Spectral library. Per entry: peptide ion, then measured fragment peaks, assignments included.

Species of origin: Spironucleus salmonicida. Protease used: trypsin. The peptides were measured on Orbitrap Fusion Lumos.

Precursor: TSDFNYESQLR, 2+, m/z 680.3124
120.081(142) imm(F)
122.081(47)
143.081(28)
161.092(146) a_2
171.076(88) b_2-H2O
175.118(156) y_1
189.086(170) b_2
235.107(168)
262.118(61) internal-FN
286.102(316) b_3-H2O
288.203(152) y_2
304.114(367) b_3
423.186(49)
459.872(69)
478.928(51)
489.661(61)
491.827(66)
499.917(48)
503.293(546) y_4
518.564(239)
555.615(235)
560.481(210)
560.762(223)
567.963(200)
572.294(343)
573.055(270)
581.429(300)
582.998(238)
602.991(279)
603.061(279)
612.175(604)
628.030(524)
628.311(252)
628.367(292)
628.511(324)
632.066(271)
632.335(999) y_5
711.268(55) b_6-NH3
795.398(921) y_6
892.417(70) y_7-NH3
909.440(780) y_7
1056.506(420) y_8
1171.536(469) y_9
1258.558(58) y_10
Estimated probability: 99%